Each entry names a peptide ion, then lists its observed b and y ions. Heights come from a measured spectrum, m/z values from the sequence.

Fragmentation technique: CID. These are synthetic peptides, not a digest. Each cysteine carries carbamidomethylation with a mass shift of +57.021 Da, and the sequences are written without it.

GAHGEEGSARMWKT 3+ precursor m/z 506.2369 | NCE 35
    "248.160","19" y2
    "266.125","11" b3
    "283.144","1" y4++
    "319.630","1" b7++
    "323.146","3" b4
    "361.194","1" y5++
    "363.146","1" b8++
    "396.713","1" y6++
    "398.665","1" b9++
    "434.240","2" y3
    "440.229","1" y7++
    "452.189","7" b5
    "468.740","15" y8++
    "476.715","9" b10++
    "533.261","8" y9++
    "542.235","21" b11++
    "565.280","1" y4
    "581.231","9" b6
    "597.782","6" y10++
    "626.293","84" y11++
    "635.275","100" b12++
    "638.253","3" b7
    "694.822","7" y12++
    "699.323","76" b13++
    "721.381","1" y5
    "725.285","2" b8
    "730.341","1" y13++
    "792.419","1" y6
    "796.322","1" b9
    "879.451","1" y7
    "936.472","1" y8
    "952.423","1" b10
    "1065.515","1" y9
    "1083.464","2" b11
    "1251.579","1" y11
    "1269.543","1" b12

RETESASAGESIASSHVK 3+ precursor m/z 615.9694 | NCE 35
    "246.181","5" y2
    "279.156","1" y5++
    "286.151","2" b2
    "302.140","1" b5++
    "314.674","3" y6++
    "371.216","4" y7++
    "381.175","3" b7++
    "383.240","8" y3
    "387.199","2" b3
    "414.732","10" y8++
    "416.693","2" b8++
    "445.204","10" b9++
    "470.272","23" y4
    "479.254","4" y9++
    "507.764","14" y10++
    "509.725","12" b10++
    "516.241","11" b4
    "543.283","9" y11++
    "553.241","16" b11++
    "557.304","51" y5
    "586.799","12" y12++
    "603.273","6" b5
    "609.784","4" b12++
    "622.318","1" y13++
    "628.341","100" y6
    "645.302","6" b13++
    "665.833","1" y14++
    "674.310","18" b6
    "688.818","3" b14++
    "730.355","1" y15++
    "732.334","1" b15++
    "741.425","30" y7
    "761.342","19" b7
    "800.864","20" b16++
    "828.457","42" y8
    "832.380","36" b8
    "845.400","1" y17++
    "850.398","34" b17++
    "889.401","17" b9
    "957.500","9" y9
    "1014.521","16" y10
    "1018.444","14" b10
    "1085.559","2" y11
    "1105.476","13" b11
    "1172.591","1" y12
    "1218.560","1" b12
    "1289.597","1" b13
    "1376.629","1" b14
    "1463.661","1" b15

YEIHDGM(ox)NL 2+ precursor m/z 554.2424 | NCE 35
    "246.145","10" y2
    "293.113","23" b2
    "329.645","1" b5++
    "358.156","1" b6++
    "393.180","3" y3
    "406.197","5" b3
    "408.189","2" y7++
    "450.202","4" y4
    "472.711","1" y8++
    "488.695","100" b8++
    "543.256","13" b4
    "565.229","4" y5
    "658.283","7" b5
    "702.288","11" y6
    "715.305","3" b6
    "815.372","32" y7
    "862.340","30" b7
    "944.414","2" y8
    "976.383","14" b8

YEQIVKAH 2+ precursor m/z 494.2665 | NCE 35
    "156.077","31" y1
    "227.114","21" y2
    "284.184","2" y5++
    "293.113","61" b2
    "348.214","40" y6++
    "355.209","40" y3
    "381.213","1" b6++
    "412.735","17" y7++
    "416.732","1" b7++
    "421.172","54" b3
    "454.277","100" y4
    "534.256","22" b4
    "567.361","77" y5
    "633.324","17" b5
    "695.420","84" y6
    "761.419","4" b6
    "824.462","6" y7
    "832.456","51" b7

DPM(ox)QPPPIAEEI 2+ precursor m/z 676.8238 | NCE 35
    "213.087","1" b2
    "261.145","9" y2
    "360.122","5" b3
    "390.187","8" y3
    "461.224","38" y4
    "488.181","100" b4
    "574.308","8" y5
    "585.234","12" b5
    "671.361","1" y6
    "682.286","2" b6
    "768.414","14" y7
    "779.339","6" b7
    "865.467","98" y8
    "892.423","95" b8
    "963.460","30" b9
    "993.525","4" y9
    "1092.503","27" b10
    "1140.561","1" y10
    "1221.546","10" b11
    "1237.613","1" y11

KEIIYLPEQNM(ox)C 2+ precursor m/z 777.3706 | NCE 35
    "258.145","1" b2
    "326.084","1" y2
    "371.229","4" b3
    "429.260","1" b7++
    "440.127","2" y3
    "484.313","9" b4
    "568.185","2" y4
    "614.832","1" b10++
    "647.376","27" b5
    "688.350","6" b11++
    "697.228","2" y5
    "760.460","100" b6
    "794.281","96" y6
    "857.513","2" b7
    "907.365","33" y7
    "986.556","4" b8
    "1070.428","14" y8
    "1114.614","4" b9
    "1183.512","6" y9
    "1228.657","2" b10
    "1296.596","1" y10
    "1375.693","2" b11

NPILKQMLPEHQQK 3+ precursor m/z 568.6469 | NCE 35
    "202.119","1" y3++
    "212.103","4" b2
    "270.648","2" y4++
    "275.171","2" y2
    "325.187","11" b3
    "335.169","2" y5++
    "347.716","2" b6++
    "383.696","51" y6++
    "403.230","4" y3
    "413.236","7" b7++
    "438.271","14" b4
    "440.238","10" y7++
    "469.778","6" b8++
    "505.758","7" y8++
    "540.289","21" y4
    "566.366","1" b5
    "569.787","1" y9++
    "633.835","10" y10++
    "651.355","5" b11++
    "669.331","7" y5
    "690.377","32" y11++
    "694.425","6" b6
    "715.385","6" b12++
    "746.919","12" y12++
    "766.384","100" y6
    "779.414","9" b13++
    "795.445","9" y13++
    "825.465","13" b7
    "879.468","3" y7
    "938.549","12" b8
    "1010.509","1" y8
    "1035.602","1" b9
    "1138.567","1" y9
    "1164.645","1" b10
    "1266.662","1" y10

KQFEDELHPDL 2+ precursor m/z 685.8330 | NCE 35
    "247.129","2" y2
    "257.161","2" b2
    "344.182","43" y3
    "362.187","1" y6++
    "389.174","1" b6++
    "404.229","1" b3
    "481.241","7" y4
    "484.222","1" y8++
    "514.246","7" b8++
    "533.272","2" b4
    "562.772","3" b9++
    "594.325","9" y5
    "620.286","33" b10++
    "621.786","4" y10++
    "648.299","11" b5
    "723.367","11" y6
    "777.341","8" b6
    "838.394","7" y7
    "890.425","14" b7
    "967.437","6" y8
    "1027.484","100" b8
    "1114.505","21" y9
    "1124.537","1" b9
    "1239.564","1" b10
    "1242.564","12" y10

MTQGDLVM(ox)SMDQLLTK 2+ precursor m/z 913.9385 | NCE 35
    "361.154","9" b3
    "361.245","9" y3
    "418.175","1" b4
    "468.247","1" y8++
    "474.329","9" y4
    "533.202","6" b5
    "591.299","2" y10++
    "602.387","7" y5
    "646.286","8" b6
    "705.354","1" y12++
    "717.414","14" y6
    "733.865","4" y13++
    "745.355","29" b7
    "797.894","32" y14++
    "848.418","15" y15++
    "848.455","15" y7
    "892.390","9" b8
    "935.487","1" y8
    "979.422","1" b9
    "1082.522","100" y9
    "1110.463","6" b10
    "1181.590","37" y10
    "1225.490","5" b11
    "1294.675","10" y11
    "1353.548","5" b12
    "1409.701","5" y12
    "1466.632","22" b13
    "1466.723","22" y13
    "1579.716","11" b14
    "1680.764","6" b15
    "1695.829","1" y15

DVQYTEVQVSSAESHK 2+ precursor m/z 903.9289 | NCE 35
    "284.172","3" y2
    "343.161","13" b3
    "371.204","12" y3
    "500.246","8" y4
    "506.225","15" b4
    "536.275","1" y10++
    "571.283","12" y5
    "600.796","3" y11++
    "607.272","11" b5
    "651.320","5" y12++
    "658.315","32" y6
    "732.852","26" y13++
    "736.315","14" b6
    "745.348","100" y7
    "796.881","29" y14++
    "830.876","45" b15++
    "835.383","37" b7
    "844.416","66" y8
    "846.415","71" y15++
    "963.442","12" b8
    "972.474","76" y9
    "1062.510","34" b9
    "1071.543","66" y10
    "1149.542","10" b10
    "1200.585","51" y11
    "1236.574","1" b11
    "1301.633","64" y12
    "1307.611","1" b12
    "1436.654","4" b13
    "1464.697","28" y13
    "1523.686","1" b14
    "1592.755","1" y14
    "1660.745","4" b15

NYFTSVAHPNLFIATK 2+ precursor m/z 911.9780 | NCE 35
    "278.114","3" b2
    "319.198","6" y3
    "425.182","12" b3
    "432.282","6" y4
    "452.269","1" y8++
    "509.243","3" b9++
    "526.230","5" b4
    "556.317","1" y10++
    "566.265","1" b10++
    "579.350","7" y5
    "605.851","2" y11++
    "613.262","2" b5
    "622.807","1" b11++
    "649.367","10" y12++
    "692.434","4" y6
    "696.341","5" b12++
    "699.891","16" y13++
    "712.330","5" b6
    "752.883","3" b13++
    "773.425","34" y14++
    "783.367","8" b7
    "788.401","5" b14++
    "806.477","7" y7
    "838.925","3" b15++
    "854.956","9" y15++
    "903.530","100" y8
    "920.426","11" b8
    "1017.479","1" b9
    "1040.589","61" y9
    "1111.626","68" y10
    "1131.522","3" b10
    "1210.694","15" y11
    "1244.606","8" b11
    "1297.726","18" y12
    "1391.674","13" b12
    "1398.774","16" y13
    "1504.758","18" b13
    "1545.842","5" y14
    "1575.795","12" b14
    "1676.843","5" b15

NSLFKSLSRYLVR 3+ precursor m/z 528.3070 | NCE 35
    "175.119","3" y1
    "194.139","1" y3++
    "202.082","5" b2
    "274.187","1" y2
    "275.671","1" y4++
    "295.668","1" b5++
    "315.166","11" b3
    "339.184","1" b6++
    "353.722","1" y5++
    "387.271","1" y3
    "395.727","1" b7++
    "397.238","4" y6++
    "453.780","4" y7++
    "497.296","49" y8++
    "517.293","54" b9++
    "550.335","4" y4
    "561.343","59" y9++
    "590.330","1" b5
    "598.825","1" b10++
    "634.877","100" y10++
    "655.367","1" b11++
    "677.362","1" b6
    "691.419","51" y11++
    "704.901","2" b12++
    "706.436","1" y5
    "734.935","10" y12++
    "790.446","1" b7
    "793.468","1" y6
    "877.478","1" b8
    "993.584","1" y8
    "1033.579","1" b9
    "1309.726","1" b11

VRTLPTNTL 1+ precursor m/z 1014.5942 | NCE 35
    "347.193","3" y3
    "357.224","13" b3
    "448.240","2" y4
    "470.309","14" b4
    "545.293","100" y5
    "567.361","2" b5
    "658.377","7" y6
    "668.409","6" b6
    "759.425","3" y7
    "782.452","24" b7
    "883.500","29" b8
    "915.526","4" y8